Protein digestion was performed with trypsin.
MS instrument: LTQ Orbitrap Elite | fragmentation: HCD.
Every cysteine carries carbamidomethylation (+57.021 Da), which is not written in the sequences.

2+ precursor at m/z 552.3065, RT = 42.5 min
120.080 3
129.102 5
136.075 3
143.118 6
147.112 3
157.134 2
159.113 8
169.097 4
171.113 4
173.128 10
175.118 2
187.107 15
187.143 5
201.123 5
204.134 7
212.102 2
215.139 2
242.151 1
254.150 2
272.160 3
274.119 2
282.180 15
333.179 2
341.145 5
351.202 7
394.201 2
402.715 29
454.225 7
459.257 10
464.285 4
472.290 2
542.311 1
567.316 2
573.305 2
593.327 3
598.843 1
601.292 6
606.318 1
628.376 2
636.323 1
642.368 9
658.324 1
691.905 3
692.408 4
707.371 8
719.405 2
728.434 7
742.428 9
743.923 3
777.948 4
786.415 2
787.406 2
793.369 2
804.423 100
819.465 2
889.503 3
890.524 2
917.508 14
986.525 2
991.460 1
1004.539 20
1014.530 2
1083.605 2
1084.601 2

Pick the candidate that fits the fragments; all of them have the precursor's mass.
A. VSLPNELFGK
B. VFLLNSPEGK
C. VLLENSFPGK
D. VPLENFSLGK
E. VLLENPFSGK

A, peptide VSLPNELFGK.

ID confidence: almost certain
Peak assignments:
- immonium F, 120.08
- y1-H2O, 129.10
- y1, 147.11
- a2, 159.11
- b2-H2O, 169.10
- internal-SL-CO, 173.13
- b2, 187.11
- internal-SL, 201.12
- y2, 204.13
- internal-PN, 212.10
- b3-H2O, 282.18
- internal-PNE, 341.15
- y3, 351.20
- y7-NH3++, 394.20
- y7++, 402.72
- internal-LPNE, 454.23
- y8++, 459.26
- y4, 464.29
- y5, 593.33
- internal-PNELF, 601.29
- y6, 707.37
- y7-H2O, 786.42
- y7, 804.42
- y8, 917.51
- y9-H2O, 986.53
- y9, 1004.54